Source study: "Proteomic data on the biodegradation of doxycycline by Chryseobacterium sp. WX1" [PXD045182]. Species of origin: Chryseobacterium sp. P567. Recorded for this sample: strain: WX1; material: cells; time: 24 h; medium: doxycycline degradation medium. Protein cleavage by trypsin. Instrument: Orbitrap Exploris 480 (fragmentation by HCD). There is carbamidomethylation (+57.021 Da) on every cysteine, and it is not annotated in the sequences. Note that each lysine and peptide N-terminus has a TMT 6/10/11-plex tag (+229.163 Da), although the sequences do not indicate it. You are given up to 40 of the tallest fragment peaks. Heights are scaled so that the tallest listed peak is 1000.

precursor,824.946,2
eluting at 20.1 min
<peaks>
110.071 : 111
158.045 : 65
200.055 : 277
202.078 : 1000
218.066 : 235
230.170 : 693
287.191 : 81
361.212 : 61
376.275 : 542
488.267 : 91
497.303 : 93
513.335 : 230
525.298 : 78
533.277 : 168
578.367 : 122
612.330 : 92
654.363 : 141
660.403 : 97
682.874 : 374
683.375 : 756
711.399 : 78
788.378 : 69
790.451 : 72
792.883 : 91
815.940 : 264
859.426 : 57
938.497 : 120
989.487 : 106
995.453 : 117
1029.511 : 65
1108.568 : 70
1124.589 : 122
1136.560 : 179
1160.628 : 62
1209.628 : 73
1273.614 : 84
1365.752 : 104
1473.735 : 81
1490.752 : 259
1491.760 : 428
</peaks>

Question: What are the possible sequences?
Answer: GTHSVDYFHK
Certainty: 0.99

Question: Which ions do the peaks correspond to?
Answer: 230.17 is tag ion | 376.28 is y1 | 815.94 is precursor-H2O²⁺ | 513.34 is y2 | 1136.56 is b8 | 1124.59 is y7 | 938.50 is y5 | 110.07 is imm. H | 989.49 is b7 | 660.40 is y3 | 497.30 is a3 | 612.33 is b4 | 1273.61 is b9 | 287.19 is b1 | 711.40 is b5 | 525.30 is b3 | 1108.57 is a8

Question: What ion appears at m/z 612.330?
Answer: The peak at m/z 612.330 belongs to b4, i.e. the first 4 residues (GTHS), charge 1+.

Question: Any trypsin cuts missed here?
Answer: The peptide contains none.

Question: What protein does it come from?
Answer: succinate dehydrogenase (EU348_02085, A0A411DI48, Chryseobacterium indologenes), residues 526 to 535 (other genes whose proteins hold it: 3).

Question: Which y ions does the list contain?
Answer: y1, y2, y3, y5 and y7.